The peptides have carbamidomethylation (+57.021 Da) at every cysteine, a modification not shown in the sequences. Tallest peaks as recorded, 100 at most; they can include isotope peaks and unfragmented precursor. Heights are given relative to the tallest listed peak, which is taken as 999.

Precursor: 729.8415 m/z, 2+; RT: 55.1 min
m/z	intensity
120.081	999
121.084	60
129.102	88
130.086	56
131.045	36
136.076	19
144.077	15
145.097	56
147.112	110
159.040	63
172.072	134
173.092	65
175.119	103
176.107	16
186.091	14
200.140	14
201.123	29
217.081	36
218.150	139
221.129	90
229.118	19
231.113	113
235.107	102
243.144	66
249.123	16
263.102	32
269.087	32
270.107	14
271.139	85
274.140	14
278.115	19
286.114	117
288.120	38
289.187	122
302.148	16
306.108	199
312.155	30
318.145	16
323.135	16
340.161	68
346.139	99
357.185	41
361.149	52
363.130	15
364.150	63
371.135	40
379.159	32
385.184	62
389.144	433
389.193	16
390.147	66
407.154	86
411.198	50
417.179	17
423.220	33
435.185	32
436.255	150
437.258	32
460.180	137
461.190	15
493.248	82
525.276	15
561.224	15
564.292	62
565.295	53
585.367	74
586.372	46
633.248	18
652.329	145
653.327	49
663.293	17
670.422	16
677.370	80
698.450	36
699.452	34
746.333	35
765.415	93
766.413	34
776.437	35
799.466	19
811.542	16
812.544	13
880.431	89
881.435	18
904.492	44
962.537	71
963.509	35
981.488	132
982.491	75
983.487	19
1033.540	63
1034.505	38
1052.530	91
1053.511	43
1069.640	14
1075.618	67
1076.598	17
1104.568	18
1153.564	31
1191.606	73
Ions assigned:
- 120.081: immonium F
- 121.084: immonium F+i
- 129.102: y1-18
- 130.086: y1-17
- 131.045: a1
- 145.097: int TA-28
- 147.112: y1
- 159.040: b1
- 173.092: int TA
- 200.140: y2-18
- 201.123: y2-17
- 217.081: int TD
- 218.150: y2
- 221.129: int FT-28
- 229.118: int DL
- 231.113: int FT-18
- 249.123: int FT
- 270.107: int ATD-18
- 274.140: int TAT
- 278.115: a2
- 288.120: int ATD
- 289.187: y3
- 306.108: b2
- 346.139: int SEF-18
- 364.150: int SEF
- 379.159: a3
- 389.144: b3-18
- 390.147: b3-18+i
- 407.154: b3
- 435.185: int SEFA
- 436.255: y4
- 437.258: y4+i
- 460.180: b4-18
- 561.224: b5-18
- 652.329: y6
- 653.327: y6+i
- 765.415: y7
- 766.413: y7+i
- 880.431: y8
- 881.435: y8+i
- 981.488: y9
- 982.491: y9+i
- 983.487: y9+2i
- 1034.505: y10-18
- 1052.530: y10
- 1153.564: y11
Peptide call: (carb)-DFTATDLSEFAAK
Chance of being right: 99%
Other possibilities: none close
Cleavages seen: 11 of 12; Source protein: 3-ketoacyl-CoA thiolase, mitochondrial (ACAA2, P42765); Position in protein: 26-38; Taxon: Homo sapiens; Precursor neutral mass: 1457.668 Da

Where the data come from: The sample was prepared from Homo sapiens. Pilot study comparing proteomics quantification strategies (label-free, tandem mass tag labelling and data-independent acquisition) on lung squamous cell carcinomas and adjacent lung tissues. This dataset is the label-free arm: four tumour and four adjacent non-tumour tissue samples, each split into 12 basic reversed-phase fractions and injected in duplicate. Experimental condition: material: lung tissue; clinical group: lung squamous cell carcinoma tumor; method: label-free LC-MS/MS, Q Exactive, basic reversed-phase fractionation; fraction: bRPLC fraction 11. The proteins underwent trypsin digestion. MS2 fragmentation method: HCD.